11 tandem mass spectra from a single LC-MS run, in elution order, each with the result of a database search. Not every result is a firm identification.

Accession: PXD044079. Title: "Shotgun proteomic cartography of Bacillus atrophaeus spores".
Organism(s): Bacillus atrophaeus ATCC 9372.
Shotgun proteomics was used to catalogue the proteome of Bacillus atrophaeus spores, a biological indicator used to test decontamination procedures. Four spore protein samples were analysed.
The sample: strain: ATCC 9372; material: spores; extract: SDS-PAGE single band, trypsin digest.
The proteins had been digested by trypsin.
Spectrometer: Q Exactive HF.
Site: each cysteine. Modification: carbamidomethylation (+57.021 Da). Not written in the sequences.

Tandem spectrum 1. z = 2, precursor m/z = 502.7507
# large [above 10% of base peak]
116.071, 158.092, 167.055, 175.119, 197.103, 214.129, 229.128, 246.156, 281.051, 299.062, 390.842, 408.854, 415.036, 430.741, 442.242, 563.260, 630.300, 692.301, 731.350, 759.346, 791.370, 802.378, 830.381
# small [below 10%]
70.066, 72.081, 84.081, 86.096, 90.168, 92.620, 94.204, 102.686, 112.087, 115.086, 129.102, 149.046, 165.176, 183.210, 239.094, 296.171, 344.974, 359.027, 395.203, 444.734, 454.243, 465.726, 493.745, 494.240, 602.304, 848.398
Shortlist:
1) GRVEGMEAR, near certain
Formula: C39H69N15O14S
Explained intensity: 60%
Cleavages seen: 6 of 8
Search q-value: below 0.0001
Annotated peaks: 72.081 immonium V; 112.087 immonium R-NH3; 158.092 y_1-NH3+; 175.119 y_1+; 197.103 b_2-NH3+; 214.129 b_2+; 229.128 y_2-NH3+; 246.156 y_2+; 296.171 b_3-NH3+; 442.242 b_4+; 465.726 y_8-NH3++; 493.745 p-H2O++; 494.240 p-NH3++; 563.260 y_5+; 602.304 a_6+; 630.300 b_6+; 692.301 y_6+; 731.350 a_7+; 759.346 b_7+; 791.370 y_7+; 830.381 b_8+

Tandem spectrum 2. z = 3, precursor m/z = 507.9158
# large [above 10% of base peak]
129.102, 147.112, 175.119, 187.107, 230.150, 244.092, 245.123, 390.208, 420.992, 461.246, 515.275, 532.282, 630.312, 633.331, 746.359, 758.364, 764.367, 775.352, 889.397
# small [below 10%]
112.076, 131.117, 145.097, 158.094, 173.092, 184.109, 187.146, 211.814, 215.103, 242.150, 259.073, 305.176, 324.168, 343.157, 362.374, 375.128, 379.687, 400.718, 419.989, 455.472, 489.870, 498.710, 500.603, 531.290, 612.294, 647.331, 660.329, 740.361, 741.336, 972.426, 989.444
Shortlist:
1) TKADVDQMTAAGASR, near certain
Formula: C60H104N20O24S
Explained intensity: 70%
Cleavages seen: 9 of 14
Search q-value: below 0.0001
Annotated peaks: 145.097 TA-CO internal; 158.094 y_1-NH3+; 173.092 TA internal; 175.119 y_1+; 187.107 DV-CO internal; 215.103 DV internal; 230.150 b_2+; 244.092 DQ internal; 245.123 y_2-NH3+; 379.687 b_7++; 390.208 y_4+; 461.246 y_5+; 515.275 b_5+; 532.282 y_6+; 612.294 b_6-H2O+; 630.312 b_6+; 633.331 y_7+; 740.361 b_7-H2O+; 741.336 b_7-NH3+; 746.359 y_8-H2O+; 758.364 b_7+; 764.367 y_8+; 889.397 b_8+; 989.444 y_10-H2O+

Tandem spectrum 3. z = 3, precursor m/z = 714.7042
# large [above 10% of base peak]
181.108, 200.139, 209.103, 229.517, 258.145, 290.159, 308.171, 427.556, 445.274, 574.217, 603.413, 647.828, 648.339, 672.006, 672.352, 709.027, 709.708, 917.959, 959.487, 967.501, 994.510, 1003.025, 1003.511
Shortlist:
1) HAVEEVLNNDRYKEGIQK, toss-up
Annotated peaks: 181.108 a_2+; 209.103 b_2+; 258.145 y_2-NH3+; 290.159 b_3-H2O+; 308.171 b_3+; 445.274 y_4+; 709.027 p-NH3+++; 917.959 y_15++; 967.501 y_16++; 994.510 y_17-NH3++; 1003.025 y_17++

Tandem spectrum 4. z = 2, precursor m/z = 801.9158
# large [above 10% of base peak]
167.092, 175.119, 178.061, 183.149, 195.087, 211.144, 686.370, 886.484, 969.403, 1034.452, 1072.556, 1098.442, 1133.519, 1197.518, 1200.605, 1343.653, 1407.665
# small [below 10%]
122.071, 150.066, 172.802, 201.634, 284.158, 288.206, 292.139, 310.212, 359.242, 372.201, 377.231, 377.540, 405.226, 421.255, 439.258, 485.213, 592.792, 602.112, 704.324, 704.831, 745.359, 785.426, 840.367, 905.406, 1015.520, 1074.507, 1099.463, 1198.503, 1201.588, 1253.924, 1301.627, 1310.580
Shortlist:
1) ISTTQGETVHQVFR, near certain
Formula: C69H111N21O23
Explained intensity: 22%
Cleavages seen: 10 of 13
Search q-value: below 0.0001
Annotated peaks: 175.119 y_1+; 284.158 b_3-H2O+; 421.255 y_3+; 686.370 y_5+; 745.359 y_13++; 785.426 y_6+; 886.484 y_7+; 1015.520 y_8+; 1072.556 y_9+; 1200.605 y_10+; 1301.627 y_11+
Probable co-eluting peptide: GHPIVEEAGFENM[+15.9949]R (2+), giving 195.087 b_2+; 292.139 b_3+; 840.367 y_7+; 969.403 y_8+; 1098.442 y_9+; 1197.518 y_10+

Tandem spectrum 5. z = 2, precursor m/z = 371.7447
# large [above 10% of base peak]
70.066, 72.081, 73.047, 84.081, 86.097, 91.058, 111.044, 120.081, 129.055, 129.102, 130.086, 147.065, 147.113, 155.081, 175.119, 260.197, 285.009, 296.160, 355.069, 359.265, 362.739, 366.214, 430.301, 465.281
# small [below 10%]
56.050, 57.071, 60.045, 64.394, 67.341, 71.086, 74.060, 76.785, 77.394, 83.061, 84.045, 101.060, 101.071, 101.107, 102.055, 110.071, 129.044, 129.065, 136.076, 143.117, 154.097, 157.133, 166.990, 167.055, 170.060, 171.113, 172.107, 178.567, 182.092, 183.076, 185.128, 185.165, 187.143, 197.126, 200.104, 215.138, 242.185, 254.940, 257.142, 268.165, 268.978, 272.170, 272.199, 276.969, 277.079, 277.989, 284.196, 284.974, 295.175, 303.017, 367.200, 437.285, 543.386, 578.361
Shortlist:
1) QALAVLK, near certain
Formula: C34H63N9O9
Explained intensity: 57%
Cleavages seen: 5 of 6
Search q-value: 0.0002
Annotated peaks: 72.081 immonium V; 84.045 immonium Q-NH3; 84.081 immonium K-NH3; 86.097 immonium L/I; 101.071 a_1+; 101.107 immonium K; 129.102 y_1-H2O+; 130.086 y_1-NH3+; 143.117 AV-CO internal; 147.113 y_1+; 157.133 AL-CO internal; 171.113 AV internal; 172.107 a_2+; 182.092 b_2-H2O+; 183.076 b_2-NH3+; 185.128 AL internal; 200.104 b_2+; 242.185 y_2-H2O+; 260.197 y_2+; 272.199 y_5++; 284.196 LAV internal; 295.175 b_3-H2O+; 296.160 b_3-NH3+; 359.265 y_3+; 362.739 p-H2O++; 366.214 b_4-H2O+; 367.200 b_4-NH3+; 430.301 y_4+; 465.281 b_5-H2O+; 543.386 y_5+; 578.361 b_6-H2O+

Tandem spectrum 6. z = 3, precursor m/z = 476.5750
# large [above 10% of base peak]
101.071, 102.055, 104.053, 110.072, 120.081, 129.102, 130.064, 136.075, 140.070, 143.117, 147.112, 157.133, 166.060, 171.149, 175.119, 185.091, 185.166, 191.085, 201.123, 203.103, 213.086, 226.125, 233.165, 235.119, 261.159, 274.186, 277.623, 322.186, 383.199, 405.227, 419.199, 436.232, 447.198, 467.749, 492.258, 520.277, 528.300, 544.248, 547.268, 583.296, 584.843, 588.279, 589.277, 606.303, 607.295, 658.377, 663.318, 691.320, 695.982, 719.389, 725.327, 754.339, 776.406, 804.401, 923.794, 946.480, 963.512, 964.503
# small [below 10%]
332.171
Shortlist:
1) ETPHPFINSMVR, near certain
Formula: C63H98N18O18S
Explained intensity: 51%
Cleavages seen: 7 of 11
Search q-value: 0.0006
Annotated peaks: 102.055 a_1+; 104.053 immonium M; 110.072 immonium H; 120.081 immonium F; 175.119 y_1+; 203.103 a_2+; 213.086 b_2-H2O+; 233.165 FI-CO internal; 235.119 PH internal; 261.159 FI internal; 274.186 y_2+; 332.171 PHP internal; 405.227 y_3+; 447.198 b_4-H2O+; 492.258 y_4+; 544.248 b_5-H2O+; 589.277 y_5-NH3+; 606.303 y_5+; 691.320 b_6-H2O+; 719.389 y_6+; 804.401 b_7-H2O+; 946.480 y_8-NH3+; 963.512 y_8+

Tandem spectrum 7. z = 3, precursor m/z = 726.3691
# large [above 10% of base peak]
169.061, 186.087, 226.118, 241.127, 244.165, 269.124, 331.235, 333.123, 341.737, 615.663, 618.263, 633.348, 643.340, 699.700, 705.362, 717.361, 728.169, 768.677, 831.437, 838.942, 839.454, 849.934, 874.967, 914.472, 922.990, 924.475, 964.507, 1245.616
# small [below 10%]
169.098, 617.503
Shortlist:
1) GQM[+15.9949]PAGVFKGNDKELEELAK, very likely
Formula: C94H153N25O32S
Explained intensity: 60%
Cleavages seen: 6 of 19
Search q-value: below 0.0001
Annotated peaks: 169.061 b_2-NH3+; 169.098 PA internal; 186.087 b_2+; 226.118 PAG internal; 269.124 b_3-CH4SO+; 331.235 y_3+; 333.123 b_3+; 615.663 y_17+++; 831.437 y_7+; 838.942 y_15++; 914.472 b_9-H2O+; 922.990 y_17++; 1245.616 y_11+

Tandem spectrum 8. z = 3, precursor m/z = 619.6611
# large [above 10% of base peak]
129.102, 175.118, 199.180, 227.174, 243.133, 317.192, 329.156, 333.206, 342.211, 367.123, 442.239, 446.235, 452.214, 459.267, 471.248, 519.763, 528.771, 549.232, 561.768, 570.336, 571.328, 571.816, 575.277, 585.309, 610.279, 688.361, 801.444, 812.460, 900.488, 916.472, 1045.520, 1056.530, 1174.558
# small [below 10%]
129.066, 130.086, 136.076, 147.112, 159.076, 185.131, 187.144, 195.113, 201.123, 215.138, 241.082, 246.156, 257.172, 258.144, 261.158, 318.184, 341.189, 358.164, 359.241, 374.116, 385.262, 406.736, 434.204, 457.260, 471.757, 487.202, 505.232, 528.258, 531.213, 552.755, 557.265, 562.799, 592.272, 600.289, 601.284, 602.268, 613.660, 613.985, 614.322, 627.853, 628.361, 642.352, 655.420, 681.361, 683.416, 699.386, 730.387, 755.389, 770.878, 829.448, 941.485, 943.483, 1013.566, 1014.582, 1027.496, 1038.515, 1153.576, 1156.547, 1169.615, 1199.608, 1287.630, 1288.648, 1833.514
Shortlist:
1) RGDIKIEEDLIEEAAR, near certain
Formula: C78H133N23O29
Explained intensity: 62%
Cleavages seen: 13 of 15
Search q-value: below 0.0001
Annotated peaks: 175.118 y_1+; 215.138 IE-CO internal; 243.133 IE internal; 246.156 y_2+; 317.192 y_3+; 329.156 b_3+; 333.206 b_6-H2O++; 342.211 b_6++; 374.116 EED internal; 406.736 b_7++; 442.239 b_4+; 446.235 y_4+; 487.202 IEED internal; 519.763 b_9-H2O++; 528.771 b_9++; 557.265 y_5-H2O+; 570.336 b_5+; 575.277 y_5+; 585.309 b_10++; 613.660 p-H2O+++; 613.985 p-NH3+++; 614.322 p-NH3+++ iso1; 655.420 a_6+; 683.416 b_6+; 688.361 y_6+; 801.444 y_7+; 812.460 b_7+; 916.472 y_8+; 1027.496 y_9-H2O+; 1038.515 b_9-H2O+; 1045.520 y_9+; 1056.530 b_9+; 1156.547 y_10-H2O+; 1169.615 b_10+; 1174.558 y_10+; 1287.630 y_11+
Probable co-eluting peptide: ILIAVNNLAGNK (2+), giving 147.112 y_1+; 227.174 b_2+; 730.387 y_7+; 829.448 y_8+; 900.488 y_9+; 1013.566 y_10+

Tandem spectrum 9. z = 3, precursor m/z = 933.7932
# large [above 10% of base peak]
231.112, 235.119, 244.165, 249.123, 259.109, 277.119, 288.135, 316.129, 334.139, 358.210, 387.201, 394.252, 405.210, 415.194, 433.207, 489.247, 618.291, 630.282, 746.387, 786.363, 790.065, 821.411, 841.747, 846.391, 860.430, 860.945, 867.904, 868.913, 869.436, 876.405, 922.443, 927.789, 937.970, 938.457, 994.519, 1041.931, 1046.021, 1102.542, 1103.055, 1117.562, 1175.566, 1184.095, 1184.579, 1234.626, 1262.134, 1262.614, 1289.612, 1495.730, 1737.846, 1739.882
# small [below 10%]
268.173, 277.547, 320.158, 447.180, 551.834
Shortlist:
1) EFGVYSELHPHTLTAEEIKEMNPK, near certain
Formula: C125H191N31O40S
Explained intensity: 51%
Cleavages seen: 13 of 23
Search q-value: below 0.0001
Annotated peaks: 235.119 HP internal; 244.165 y_2+; 249.123 a_2+; 259.109 b_2-H2O+; 277.119 b_2+; 316.129 b_3-H2O+; 320.158 GVY internal; 334.139 b_3+; 358.210 y_3+; 405.210 a_4+; 415.194 b_4-H2O+; 433.207 b_4+; 489.247 y_4+; 618.291 y_5+; 746.387 y_6+; 860.430 y_15-H2O++; 860.945 y_15-NH3++; 869.436 y_15++; 927.789 p-H2O+++; 937.970 y_16++; 994.519 y_17++; 1102.542 y_19++; 1117.562 y_9+; 1175.566 y_20-NH3++; 1184.095 y_20++; 1262.134 y_22++

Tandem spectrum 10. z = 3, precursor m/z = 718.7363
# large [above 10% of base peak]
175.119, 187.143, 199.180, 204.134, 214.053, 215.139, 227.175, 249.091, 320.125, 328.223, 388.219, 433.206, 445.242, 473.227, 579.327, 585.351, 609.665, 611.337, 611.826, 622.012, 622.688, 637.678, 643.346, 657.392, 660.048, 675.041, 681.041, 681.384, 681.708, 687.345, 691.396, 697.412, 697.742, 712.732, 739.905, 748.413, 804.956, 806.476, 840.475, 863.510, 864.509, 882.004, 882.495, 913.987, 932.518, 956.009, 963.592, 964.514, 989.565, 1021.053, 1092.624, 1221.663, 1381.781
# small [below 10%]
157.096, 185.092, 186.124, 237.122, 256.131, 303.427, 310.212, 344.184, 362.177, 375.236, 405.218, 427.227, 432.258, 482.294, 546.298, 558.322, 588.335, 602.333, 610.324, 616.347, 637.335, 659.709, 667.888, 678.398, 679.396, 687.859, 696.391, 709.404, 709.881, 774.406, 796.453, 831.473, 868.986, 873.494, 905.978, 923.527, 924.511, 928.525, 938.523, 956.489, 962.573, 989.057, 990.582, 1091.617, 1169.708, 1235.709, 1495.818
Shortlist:
1) ILTM[+15.9949]AINPDKIRDVIGPSGK, near certain
Formula: C94H164N26O29S
Explained intensity: 58%
Cleavages seen: 15 of 19
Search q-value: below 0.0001
Annotated peaks: 157.096 PS-CO internal; 185.092 PS internal; 186.124 y_2-H2O+; 199.180 a_2+; 204.134 y_2+; 227.175 b_2+; 249.091 TM[+15.9949] internal; 310.212 b_3-H2O+; 320.125 TM[+15.9949]A internal; 328.223 b_3+; 388.219 y_4+; 427.227 y_5-H2O+; 445.242 y_5+; 482.294 b_5-CH4SO+; 546.298 b_5+; 558.322 y_6+; 585.351 y_11++; 609.665 y_17+++; 643.346 y_18+++; 657.392 y_7+; 681.041 y_19+++; 691.396 y_13++; 712.732 p-H2O+++; 739.905 y_14-NH3++; 748.413 y_14++; 796.453 y_15-NH3++; 804.956 y_15++; 806.476 b_8-CH4SO+; 831.473 y_16-H2O++; 840.475 y_16++; 913.987 y_17++; 923.527 b_17-H2O++; 928.525 y_9+; 932.518 b_17++; 956.009 y_18-NH3++; 964.514 y_18++; 989.057 y_19-CH4SO++; 989.565 y_19-CH4SO++ iso1; 1021.053 y_19++; 1169.708 y_11+; 1381.781 y_13+; 1495.818 y_14+
Probable co-eluting peptide: TLEEVGKVFGVTR (2+), giving 175.119 y_1+; 215.139 b_2+; 344.184 b_3+; 375.236 y_3+; 432.258 y_4+; 473.227 b_4+; 579.327 y_5+; 863.510 y_8+; 962.573 y_9+; 1091.617 y_10+

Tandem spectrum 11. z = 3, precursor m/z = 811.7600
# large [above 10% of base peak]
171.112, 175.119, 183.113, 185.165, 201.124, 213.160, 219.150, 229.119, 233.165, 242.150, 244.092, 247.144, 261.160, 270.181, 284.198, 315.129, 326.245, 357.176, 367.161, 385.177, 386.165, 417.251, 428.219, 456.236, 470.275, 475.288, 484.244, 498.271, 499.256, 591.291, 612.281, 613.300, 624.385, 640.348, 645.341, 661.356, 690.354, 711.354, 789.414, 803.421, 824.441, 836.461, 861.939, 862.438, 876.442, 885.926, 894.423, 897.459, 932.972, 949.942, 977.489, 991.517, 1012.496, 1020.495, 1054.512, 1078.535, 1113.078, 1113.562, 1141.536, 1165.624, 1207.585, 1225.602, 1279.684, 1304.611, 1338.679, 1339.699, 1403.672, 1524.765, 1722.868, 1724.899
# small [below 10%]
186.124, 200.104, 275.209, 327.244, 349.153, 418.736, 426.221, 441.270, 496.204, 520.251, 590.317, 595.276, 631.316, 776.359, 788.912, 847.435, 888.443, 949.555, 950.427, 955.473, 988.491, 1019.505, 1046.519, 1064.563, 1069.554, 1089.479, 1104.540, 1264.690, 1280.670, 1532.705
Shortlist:
1) VILDQAAPTWIFTTSQADAEKK, near certain
Formula: C110H173N27O35
Explained intensity: 46%
Cleavages seen: 17 of 21
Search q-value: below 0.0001
Annotated peaks: 185.165 a_2+; 213.160 b_2+; 275.209 y_2+; 315.129 DQA internal; 326.245 b_3+; 357.176 LDQ internal; 386.165 DQAA internal; 441.270 b_4+; 475.288 y_4+; 498.271 PTWI internal; 590.317 y_5+; 613.300 y_11++; 645.341 PTWIF internal; 661.356 y_6+; 789.414 y_7+; 861.939 y_15++; 862.438 y_15++ iso1; 876.442 y_8+; 888.443 y_16-H2O++; 897.459 y_16++; 932.972 y_17++; 977.489 y_9+; 988.491 y_18-NH3++; 1054.512 y_19++; 1078.535 y_10+; 1207.585 y_11-H2O+; 1225.602 y_11+; 1338.679 y_12+; 1524.765 y_13+; 1722.868 y_15+